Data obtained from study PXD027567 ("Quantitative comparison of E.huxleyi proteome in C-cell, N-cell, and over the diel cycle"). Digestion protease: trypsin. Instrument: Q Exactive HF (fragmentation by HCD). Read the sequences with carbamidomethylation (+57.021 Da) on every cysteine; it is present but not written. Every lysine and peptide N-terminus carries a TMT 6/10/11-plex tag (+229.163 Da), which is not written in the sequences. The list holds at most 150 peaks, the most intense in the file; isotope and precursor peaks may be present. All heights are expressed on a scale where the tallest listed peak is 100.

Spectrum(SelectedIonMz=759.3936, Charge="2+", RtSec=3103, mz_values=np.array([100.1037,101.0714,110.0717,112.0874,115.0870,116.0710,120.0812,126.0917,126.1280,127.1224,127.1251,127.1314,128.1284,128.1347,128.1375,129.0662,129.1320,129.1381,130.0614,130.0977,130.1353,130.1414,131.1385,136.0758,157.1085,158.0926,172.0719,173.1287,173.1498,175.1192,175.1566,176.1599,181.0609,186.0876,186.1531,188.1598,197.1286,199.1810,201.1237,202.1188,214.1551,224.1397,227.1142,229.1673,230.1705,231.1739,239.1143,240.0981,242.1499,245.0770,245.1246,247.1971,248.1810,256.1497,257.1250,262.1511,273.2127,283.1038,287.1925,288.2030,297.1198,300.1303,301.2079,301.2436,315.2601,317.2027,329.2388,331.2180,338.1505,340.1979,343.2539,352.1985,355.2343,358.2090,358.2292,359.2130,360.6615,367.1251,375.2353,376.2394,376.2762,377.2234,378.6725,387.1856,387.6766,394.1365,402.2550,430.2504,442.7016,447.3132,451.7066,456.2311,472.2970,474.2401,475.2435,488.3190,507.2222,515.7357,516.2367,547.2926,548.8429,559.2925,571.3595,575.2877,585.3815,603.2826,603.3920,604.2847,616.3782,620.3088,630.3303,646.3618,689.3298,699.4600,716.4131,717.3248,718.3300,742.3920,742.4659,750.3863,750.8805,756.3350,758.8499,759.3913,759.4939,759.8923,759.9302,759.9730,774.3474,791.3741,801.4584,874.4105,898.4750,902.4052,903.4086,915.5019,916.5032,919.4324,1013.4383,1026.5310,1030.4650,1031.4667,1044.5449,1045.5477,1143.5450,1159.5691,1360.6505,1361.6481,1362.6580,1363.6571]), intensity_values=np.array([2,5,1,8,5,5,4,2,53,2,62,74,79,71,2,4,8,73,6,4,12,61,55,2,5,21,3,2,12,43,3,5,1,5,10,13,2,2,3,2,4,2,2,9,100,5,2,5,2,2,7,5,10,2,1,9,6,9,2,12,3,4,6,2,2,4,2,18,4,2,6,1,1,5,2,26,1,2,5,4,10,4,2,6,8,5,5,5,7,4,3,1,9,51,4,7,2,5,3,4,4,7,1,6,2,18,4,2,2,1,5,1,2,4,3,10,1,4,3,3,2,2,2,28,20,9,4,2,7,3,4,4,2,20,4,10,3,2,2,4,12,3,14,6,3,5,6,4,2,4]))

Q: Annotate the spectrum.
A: y1 (175.1192) | y2 (262.1511) | y3 (375.2353) | y4 (488.3190) | y5 (616.3782) | y7 (801.4584) | y8 (915.5019) | y9 (1044.5449) | y10 (1159.5691) | b1 (359.2130) | b2 (474.2401) | b3 (603.2826) | b4 (717.3248) | b5 (774.3474) | b6 (902.4052) | b7 (1030.4650) | b8 (1143.5450) | y1-H2O (157.1085) | y1-NH3 (158.0926) | y2-NH3 (245.1246) | y3-NH3 (358.2090) | y8-NH3 (898.4750) | y9-H2O (1026.5310) | b2-H2O (456.2311) | b5-H2O (756.3350) | b7-NH3 (1013.4383) | a1 (331.2180) | a3 (575.2877) | a4 (689.3298) | a6 (874.4105) | precursor-H2O^2 (750.3863) | precursor^2 (759.3913) | int. NG (172.0719) | int. LS-CO (173.1287) | int. GQ (186.0876) | int. LS (201.1237) | int. QL-CO (214.1551) | int. QL (242.1499) | int. DE (245.0770) | int. QQ (257.1250) | int. NGQ (300.1303) | int. QLL (355.2343) | immonium Q (101.0714) | immonium R-NH3 (112.0874) | cleaved tag (230.1705) | reporter ion (126.1280) | reporter ion (127.1224) | reporter ion (127.1251) | reporter ion (127.1314) | reporter ion (128.1284) | reporter ion (128.1347) | reporter ion (128.1375) | reporter ion (129.1320) | reporter ion (129.1381) | reporter ion (130.1353) | reporter ion (130.1414) | reporter ion (131.1385) | cleaved tag 13C (231.1739) | b2 13C (475.2435) | b3 13C (604.2847) | b4 13C (718.3300) | precursor^2 13C (759.8923) | b6 13C (903.4086) | y8 13C (916.5032) | b7 13C (1031.4667) | y9 13C (1045.5477)

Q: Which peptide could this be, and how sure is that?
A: EDENGQQLLSR
Confidence: very high
Not ruled out: -

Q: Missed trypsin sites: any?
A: None present.

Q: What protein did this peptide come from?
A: S1 motif domain-containing protein (EMIHUDRAFT_69198, R1B4C7), residues 98 to 108.